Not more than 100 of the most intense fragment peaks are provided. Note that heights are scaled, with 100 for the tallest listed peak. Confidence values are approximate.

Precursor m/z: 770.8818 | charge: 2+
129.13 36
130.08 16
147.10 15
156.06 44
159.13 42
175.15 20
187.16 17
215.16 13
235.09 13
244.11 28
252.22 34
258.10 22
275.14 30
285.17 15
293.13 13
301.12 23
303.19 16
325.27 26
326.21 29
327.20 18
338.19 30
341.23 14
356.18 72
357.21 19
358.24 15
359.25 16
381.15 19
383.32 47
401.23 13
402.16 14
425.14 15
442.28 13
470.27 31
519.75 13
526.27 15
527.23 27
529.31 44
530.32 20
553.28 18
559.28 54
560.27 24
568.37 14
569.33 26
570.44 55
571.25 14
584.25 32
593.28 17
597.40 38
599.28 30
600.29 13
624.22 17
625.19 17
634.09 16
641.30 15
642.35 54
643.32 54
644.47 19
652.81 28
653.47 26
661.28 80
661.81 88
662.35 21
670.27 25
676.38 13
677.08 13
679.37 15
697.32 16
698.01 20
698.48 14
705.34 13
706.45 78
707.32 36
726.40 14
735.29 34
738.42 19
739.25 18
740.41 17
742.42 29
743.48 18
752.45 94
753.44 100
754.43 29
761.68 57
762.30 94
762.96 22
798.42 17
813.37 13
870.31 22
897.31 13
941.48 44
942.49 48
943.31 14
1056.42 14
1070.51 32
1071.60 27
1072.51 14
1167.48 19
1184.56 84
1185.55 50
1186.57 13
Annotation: y1 +K 147.10, y2 +R 303.19, y4 +PE 529.31, y6 +VN 742.42, y7 +Q 870.31, y8 +A 941.48, y9 +E 1070.51, y10 +N 1184.56, y11 2+ +H 661.81, y12 2+ +F 735.29, b3 +AFH 356.18, b4 +N 470.27, b5 +E 599.28, b6 +A 670.27, b7 +Q 798.42, b8 +V 897.31, y1-H2O 129.13, y2-H2O 285.17, b3-H2O 338.19, a4 442.28, parent-H2O 2+ 761.68, b3 iso1 357.21, y4 iso1 530.32, b5 iso1 600.29, y6 iso1 743.48, y9 iso1 1071.60, y10 iso1 1185.55
Shortlist:
* AFHNEAQVNPERK at M+1 - 0.70
* AFHNEAQVN(deam)PERK - 0.15
* something unlisted - 0.15
Taxon: Homo sapiens

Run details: Organism(s): Homo sapiens. Pilot clinical proteomics study testing whether proteins measured in residual ThinPrep cervical cytology samples (notably MCM3 and EVPL) can discriminate women with no lesion (NILM), ASC-US and low-grade lesion or worse (≥LSIL). These runs are the label-free DDA shotgun analyses of individual patient ThinPrep samples, measured in monthly batches on two Orbitrap instruments; targeted PRM was used for quantification. Sample details: material: cervical cytology cells (ThinPrep liquid-based sample); method: Orbitrap Fusion Lumos, DDA. Protease: trypsin. Fragment masses are of low resolution, good to about 0.5 m/z.